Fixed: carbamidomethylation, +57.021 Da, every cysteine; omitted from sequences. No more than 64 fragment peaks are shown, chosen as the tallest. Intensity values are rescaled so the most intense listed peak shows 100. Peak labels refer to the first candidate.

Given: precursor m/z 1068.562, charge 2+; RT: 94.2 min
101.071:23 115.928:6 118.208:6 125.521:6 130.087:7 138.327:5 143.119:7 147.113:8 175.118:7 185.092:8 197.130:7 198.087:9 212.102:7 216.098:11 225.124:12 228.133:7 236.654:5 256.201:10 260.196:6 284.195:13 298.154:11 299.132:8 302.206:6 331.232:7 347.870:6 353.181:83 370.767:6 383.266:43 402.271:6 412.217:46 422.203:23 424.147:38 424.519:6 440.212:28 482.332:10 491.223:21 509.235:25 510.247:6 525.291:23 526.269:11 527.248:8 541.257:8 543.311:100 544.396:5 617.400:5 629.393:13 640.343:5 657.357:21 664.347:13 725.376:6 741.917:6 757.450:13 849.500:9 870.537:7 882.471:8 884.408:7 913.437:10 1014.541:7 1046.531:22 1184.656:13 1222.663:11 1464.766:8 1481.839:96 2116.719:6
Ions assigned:
m/z 101.071: imm(Q)
m/z 130.087: y1-NH3
m/z 147.113: y1
m/z 197.130: a2
m/z 225.124: b2
m/z 260.196: y2
m/z 331.232: y3
m/z 353.181: b3
m/z 402.271: y4
m/z 412.217: a4
m/z 422.203: b4-H2O
m/z 440.212: b4
m/z 509.235: b5-H2O
m/z 527.248: b5
m/z 541.257: internal-PSLNE
m/z 629.393: y6
m/z 757.450: y7
m/z 870.537: y8
m/z 1184.656: y11
m/z 1481.839: y14
What it could be:
1. (-17.03)-QIQSSQPSLNEAIQNLAAIK (probable)
PTMs: cyclisation to pyroglutamate on the N-terminus; Chemical formula: C92H154N26O32; Calculated monoisotopic mass: 2135.1222 Da; Matched intensity: 44%; Species: Homo sapiens; Neutral mass: 2135.109 Da; Order not shown by the fragments: Q1-I2, P7-L9, N10-A12, N15-L16

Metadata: This one is from Homo sapiens. Sample conditions: material: liver tissue; method: LC-MS/MS, Q Exactive HF. The peptide ions were fragmented by HCD.